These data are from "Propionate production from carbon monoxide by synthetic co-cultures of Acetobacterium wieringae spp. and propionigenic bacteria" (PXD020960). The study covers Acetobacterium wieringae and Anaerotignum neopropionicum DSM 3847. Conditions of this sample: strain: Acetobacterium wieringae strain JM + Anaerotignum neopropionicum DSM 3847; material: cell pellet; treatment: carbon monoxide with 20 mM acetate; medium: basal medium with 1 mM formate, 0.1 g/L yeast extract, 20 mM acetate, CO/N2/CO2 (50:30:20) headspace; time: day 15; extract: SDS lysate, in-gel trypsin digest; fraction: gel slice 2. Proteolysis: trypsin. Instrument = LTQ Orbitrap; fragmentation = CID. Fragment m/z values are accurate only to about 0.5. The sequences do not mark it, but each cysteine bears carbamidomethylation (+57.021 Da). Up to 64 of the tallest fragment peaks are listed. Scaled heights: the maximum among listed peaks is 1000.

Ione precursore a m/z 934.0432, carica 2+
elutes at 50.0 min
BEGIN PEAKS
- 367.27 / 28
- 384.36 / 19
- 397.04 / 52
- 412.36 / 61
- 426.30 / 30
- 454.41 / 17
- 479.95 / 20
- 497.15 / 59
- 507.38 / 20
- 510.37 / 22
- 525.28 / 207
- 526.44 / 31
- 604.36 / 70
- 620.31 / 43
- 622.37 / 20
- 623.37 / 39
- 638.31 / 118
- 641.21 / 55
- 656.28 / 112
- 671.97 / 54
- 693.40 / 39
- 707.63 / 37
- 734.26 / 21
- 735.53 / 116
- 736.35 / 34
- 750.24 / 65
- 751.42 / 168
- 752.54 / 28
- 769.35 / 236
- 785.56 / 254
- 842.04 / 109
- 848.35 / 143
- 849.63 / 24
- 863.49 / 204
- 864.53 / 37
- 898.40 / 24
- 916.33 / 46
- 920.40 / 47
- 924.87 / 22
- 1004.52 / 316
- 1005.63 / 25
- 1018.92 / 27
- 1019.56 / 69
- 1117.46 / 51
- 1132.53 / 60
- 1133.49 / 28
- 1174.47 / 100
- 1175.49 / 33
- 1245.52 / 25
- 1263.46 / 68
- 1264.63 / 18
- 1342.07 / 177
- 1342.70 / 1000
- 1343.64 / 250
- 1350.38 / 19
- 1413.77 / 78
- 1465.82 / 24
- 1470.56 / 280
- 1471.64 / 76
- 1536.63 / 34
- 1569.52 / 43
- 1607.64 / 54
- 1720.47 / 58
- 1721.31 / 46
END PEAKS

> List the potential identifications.
- AIIVGAPAGIGVLMSDAALK (0.99)

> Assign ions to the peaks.
735.53: y7
848.35: y8
1004.52: y10
1117.46: y11
1174.47: y12
623.37: y13++
1342.70: y14
671.97: y14++
1413.77: y15
707.63: y15++
1470.56: y16
785.56: y17++
842.04: y18++
898.40: y19++
397.04: b4
525.28: b6
622.37: b7
693.40: b8
750.24: b9
863.49: b10
920.40: b11
1019.56: b12
1132.53: b13
1465.82: b16
1536.63: b17
1607.64: b18
507.38: b6-H2O
426.30: a5
497.15: a6
526.44: b6 M+1
736.35: y7 M+1
864.53: b10 M+1
1005.63: y10 M+1
1133.49: b13 M+1
1175.49: y12 M+1
1343.64: y14 M+1
1471.64: y16 M+1

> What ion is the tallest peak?
The peak at m/z 1342.70 is y14: the last 14 residues (PAGIGVLMSDAALK), charge 1+.

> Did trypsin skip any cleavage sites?
No missed sites.

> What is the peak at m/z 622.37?
The peak at m/z 622.37 belongs to b7, i.e. the first 7 residues (AIIVGAP), charge 1+.

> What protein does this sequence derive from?
Propanediol utilization microcompartment protein PduB (pduB, A0A1F2PF52, Acetobacterium wieringae), residues 178 to 197.